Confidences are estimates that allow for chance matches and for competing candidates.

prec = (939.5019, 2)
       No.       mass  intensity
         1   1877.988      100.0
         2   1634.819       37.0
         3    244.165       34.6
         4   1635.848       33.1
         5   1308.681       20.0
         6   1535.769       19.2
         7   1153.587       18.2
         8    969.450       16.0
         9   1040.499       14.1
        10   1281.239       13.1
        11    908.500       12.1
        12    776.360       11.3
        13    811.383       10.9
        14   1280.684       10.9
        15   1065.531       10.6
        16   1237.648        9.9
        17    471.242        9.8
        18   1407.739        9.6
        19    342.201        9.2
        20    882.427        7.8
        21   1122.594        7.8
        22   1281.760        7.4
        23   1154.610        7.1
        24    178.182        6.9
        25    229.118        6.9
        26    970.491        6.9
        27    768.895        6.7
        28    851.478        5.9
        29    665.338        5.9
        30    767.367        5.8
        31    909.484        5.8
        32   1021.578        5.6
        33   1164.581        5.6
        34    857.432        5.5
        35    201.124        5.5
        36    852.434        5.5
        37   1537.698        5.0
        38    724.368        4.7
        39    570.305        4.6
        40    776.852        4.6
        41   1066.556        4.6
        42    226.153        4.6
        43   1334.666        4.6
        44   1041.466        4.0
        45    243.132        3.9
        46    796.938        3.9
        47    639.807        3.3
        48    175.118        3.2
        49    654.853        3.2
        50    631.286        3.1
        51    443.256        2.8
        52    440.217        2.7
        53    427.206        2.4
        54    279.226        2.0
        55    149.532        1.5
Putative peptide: DLLEVADTLGHATQAVPK
How sure: 99%
Also possible: none close
Calculated mass: 1876.9894 Da | Matched intensity: 57% | Bond coverage: 11 of 17 | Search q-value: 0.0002 | Neutral mass: 1876.989 Da | Order taken from the database: D1-L2, D7-T8, A12-A15, P17-K18
Peak identities:
a2 201.124
y2-H2O 226.153
b2 229.118
y2 244.165
b3 342.201
b4 471.242
b5 570.305
y13 2+ 654.853
b14-NH3 2+ 724.368
y15 2+ 768.895
y8 851.478
b8 857.432
y9 908.500
b9 970.491
y10 1021.578
b11 1164.581
y12 1237.648
y13 1308.681
y14 1407.739
b15 1535.769
b16 1634.819
prec 1877.988

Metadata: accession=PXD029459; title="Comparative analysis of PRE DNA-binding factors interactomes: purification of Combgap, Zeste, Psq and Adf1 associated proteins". The origin of the sample is Drosophila melanogaster. Affinity purification coupled to mass spectrometry was used to identify proteins associated with four Polycomb Response Element DNA-binding factors (Combgap, Psq, Zeste and Adf1) in Drosophila. Nuclear extracts from S2 cells were immunoprecipitated with polyclonal antibodies against each factor or with non-immune rabbit IgG as a control, each in triplicate. Recorded for this sample: strain: S2 cells; material: nuclear extract; extract: immunoprecipitation eluate. Digestion: trypsin. The instrument in this experiment was Orbitrap Fusion Lumos.